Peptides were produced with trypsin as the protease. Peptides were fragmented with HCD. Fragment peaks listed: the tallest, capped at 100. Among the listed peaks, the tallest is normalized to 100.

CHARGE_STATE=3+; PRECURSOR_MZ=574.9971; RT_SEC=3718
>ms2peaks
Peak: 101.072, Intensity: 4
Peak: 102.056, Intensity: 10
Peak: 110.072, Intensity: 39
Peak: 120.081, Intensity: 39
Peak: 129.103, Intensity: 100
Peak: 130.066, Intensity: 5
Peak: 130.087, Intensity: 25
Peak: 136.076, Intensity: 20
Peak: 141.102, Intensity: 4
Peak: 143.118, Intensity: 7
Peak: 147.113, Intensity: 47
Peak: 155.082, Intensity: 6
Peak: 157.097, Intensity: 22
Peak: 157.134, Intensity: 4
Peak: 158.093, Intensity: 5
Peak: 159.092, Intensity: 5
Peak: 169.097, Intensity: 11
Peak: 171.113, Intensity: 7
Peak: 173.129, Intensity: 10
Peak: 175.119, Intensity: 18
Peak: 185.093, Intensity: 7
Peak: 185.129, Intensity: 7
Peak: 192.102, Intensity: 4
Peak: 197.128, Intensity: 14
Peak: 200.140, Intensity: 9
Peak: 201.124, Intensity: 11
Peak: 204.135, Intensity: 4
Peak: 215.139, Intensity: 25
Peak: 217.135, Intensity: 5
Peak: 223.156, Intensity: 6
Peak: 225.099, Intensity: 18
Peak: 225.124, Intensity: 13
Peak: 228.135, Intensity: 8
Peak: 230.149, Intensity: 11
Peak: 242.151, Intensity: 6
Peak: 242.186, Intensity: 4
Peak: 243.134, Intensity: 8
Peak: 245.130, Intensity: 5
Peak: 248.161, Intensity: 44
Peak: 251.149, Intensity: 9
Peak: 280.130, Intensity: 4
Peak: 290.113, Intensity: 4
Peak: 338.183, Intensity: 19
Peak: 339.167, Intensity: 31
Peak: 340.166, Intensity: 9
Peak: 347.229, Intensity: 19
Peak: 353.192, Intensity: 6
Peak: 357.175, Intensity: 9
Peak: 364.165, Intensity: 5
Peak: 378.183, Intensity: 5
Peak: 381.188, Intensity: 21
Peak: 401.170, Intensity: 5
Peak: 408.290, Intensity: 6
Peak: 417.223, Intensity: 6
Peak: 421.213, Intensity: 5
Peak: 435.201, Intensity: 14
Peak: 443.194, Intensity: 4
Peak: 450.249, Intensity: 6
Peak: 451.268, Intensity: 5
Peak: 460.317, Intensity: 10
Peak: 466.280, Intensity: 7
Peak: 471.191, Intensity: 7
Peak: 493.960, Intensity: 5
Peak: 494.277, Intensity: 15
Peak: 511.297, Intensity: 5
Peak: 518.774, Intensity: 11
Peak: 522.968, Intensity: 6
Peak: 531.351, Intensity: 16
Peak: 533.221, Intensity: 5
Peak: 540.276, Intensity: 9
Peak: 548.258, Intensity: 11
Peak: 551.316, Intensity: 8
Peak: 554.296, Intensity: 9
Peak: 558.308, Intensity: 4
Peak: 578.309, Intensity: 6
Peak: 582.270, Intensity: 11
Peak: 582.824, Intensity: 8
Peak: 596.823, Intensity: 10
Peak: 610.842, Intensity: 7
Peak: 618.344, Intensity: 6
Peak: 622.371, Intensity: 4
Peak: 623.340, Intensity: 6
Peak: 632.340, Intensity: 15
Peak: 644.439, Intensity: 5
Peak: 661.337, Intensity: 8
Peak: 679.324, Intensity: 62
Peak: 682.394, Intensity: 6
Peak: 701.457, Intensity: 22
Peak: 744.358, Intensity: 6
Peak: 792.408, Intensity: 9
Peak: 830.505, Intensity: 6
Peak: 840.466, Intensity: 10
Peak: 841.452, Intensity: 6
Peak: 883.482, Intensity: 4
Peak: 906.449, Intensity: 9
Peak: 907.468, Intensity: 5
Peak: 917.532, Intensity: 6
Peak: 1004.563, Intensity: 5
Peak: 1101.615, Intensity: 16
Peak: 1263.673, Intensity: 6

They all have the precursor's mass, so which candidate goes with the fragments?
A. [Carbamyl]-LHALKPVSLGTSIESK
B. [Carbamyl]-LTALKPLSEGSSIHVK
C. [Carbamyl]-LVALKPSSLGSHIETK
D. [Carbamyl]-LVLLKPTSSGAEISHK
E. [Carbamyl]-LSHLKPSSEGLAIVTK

Final answer: E, [Carbamyl]-LSHLKPSSEGLAIVTK. Matched b and y fragment ions: 2 for A, 2 for B, 4 for C, 2 for D and 20 for E.

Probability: 99%
Marked peaks: 102.056 (imm. E), 110.072 (imm. H), 129.103 (a1), 130.087 (y1-NH3), 143.118 (internal GL-CO), 147.113 (y1), 157.097 (b1), 157.134 (internal LA-CO), 171.113 (internal GL), 173.129 (internal VT-CO), 185.093 (internal PS), 185.129 (internal LA), 201.124 (internal VT), 223.156 (internal HL-CO), 225.099 (internal SH), 230.149 (y2-H2O), 242.151 (internal GLA), 242.186 (internal LK), 248.161 (y2), 251.149 (internal HL), 338.183 (internal SHL), 347.229 (y3), 353.192 (a3), 381.188 (b3), 401.170 (internal PSSE), 460.317 (y4), 466.280 (a4), 493.960 (y14^3), 494.277 (b4), 522.968 (y15^3), 531.351 (y5), 540.276 (b10^2), 551.316 (y11^2), 596.823 (b11^2), 622.371 (b5), 623.340 (b12-H2O^2), 632.340 (b12^2), 644.439 (y6), 701.457 (y7), 830.505 (y8), 917.532 (y9), 1004.563 (y10), 1101.615 (y11), 1263.673 (b12)